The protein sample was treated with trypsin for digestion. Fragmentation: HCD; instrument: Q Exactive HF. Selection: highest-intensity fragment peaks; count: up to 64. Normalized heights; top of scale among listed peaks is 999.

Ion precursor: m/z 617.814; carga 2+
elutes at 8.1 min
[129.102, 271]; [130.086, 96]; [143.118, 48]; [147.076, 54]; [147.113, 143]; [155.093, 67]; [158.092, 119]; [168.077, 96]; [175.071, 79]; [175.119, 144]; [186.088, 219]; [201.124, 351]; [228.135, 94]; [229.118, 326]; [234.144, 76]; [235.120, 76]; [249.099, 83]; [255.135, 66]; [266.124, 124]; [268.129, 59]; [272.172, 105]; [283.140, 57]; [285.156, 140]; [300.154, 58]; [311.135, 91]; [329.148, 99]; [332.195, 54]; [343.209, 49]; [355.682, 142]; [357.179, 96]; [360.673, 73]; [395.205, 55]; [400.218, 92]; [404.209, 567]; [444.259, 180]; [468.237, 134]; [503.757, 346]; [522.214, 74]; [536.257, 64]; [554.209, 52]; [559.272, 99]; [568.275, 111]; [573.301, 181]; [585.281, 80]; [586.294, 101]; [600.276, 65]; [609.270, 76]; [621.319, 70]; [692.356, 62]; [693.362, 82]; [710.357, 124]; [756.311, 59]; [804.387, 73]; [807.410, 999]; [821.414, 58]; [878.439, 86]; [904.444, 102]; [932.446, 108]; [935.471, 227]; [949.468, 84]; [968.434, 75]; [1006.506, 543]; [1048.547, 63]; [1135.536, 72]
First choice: VEAGAPHETAPR
Confidence: very strong
Elemental formula: C52H83N17O18
Monoisotopic mass: 1233.6102 Da
Share of listed intensity explained: 61%
Bond coverage: 11 of 11
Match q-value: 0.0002
Neutral mass: 1233.613 Da
Order not fixed by the main ion series: none
Matched peaks:
[129.102, 271] (?); [130.086, 96] (?); [143.118, 48] (?); [147.076, 54] (?); [147.113, 143] (?); [155.093, 67] (?); [158.092, 119] (y(1)-17); [168.077, 96] (?); [175.071, 79] (?); [175.119, 144] (y(1)); [186.088, 219] (?); [201.124, 351] (a(2)); [228.135, 94] (?); [229.118, 326] (b(2)); [234.144, 76] (?); [235.120, 76] (int PH); [249.099, 83] (?); [255.135, 66] (?); [266.124, 124] (?); [268.129, 59] (?); [272.172, 105] (y(2)); [283.140, 57] (?); [285.156, 140] (?); [300.154, 58] (b(3)); [311.135, 91] (?); [329.148, 99] (int EAGA); [332.195, 54] (?); [343.209, 49] (y(3)); [355.682, 142] (y(6)(2+)); [357.179, 96] (b(4)); [360.673, 73] (?); [395.205, 55] (y(7)-18(2+)); [400.218, 92] (?); [404.209, 567] (y(7)(2+)); [444.259, 180] (y(4)); [468.237, 134] (y(9)(2+)); [503.757, 346] (y(10)(2+)); [522.214, 74] (?); [536.257, 64] (?); [554.209, 52] (?); [559.272, 99] (y(11)-18(2+)); [568.275, 111] (y(11)(2+)); [573.301, 181] (y(5)); [585.281, 80] (?); [586.294, 101] (?); [600.276, 65] (?); [609.270, 76] (?); [621.319, 70] (?); [692.356, 62] (y(6)-18); [693.362, 82] (?); [710.357, 124] (y(6)); [756.311, 59] (?); [804.387, 73] (?); [807.410, 999] (y(7)); [821.414, 58] (?); [878.439, 86] (y(8)); [904.444, 102] (?); [932.446, 108] (?); [935.471, 227] (y(9)); [949.468, 84] (?); [968.434, 75] (?); [1006.506, 543] (y(10)); [1048.547, 63] (?); [1135.536, 72] (y(11))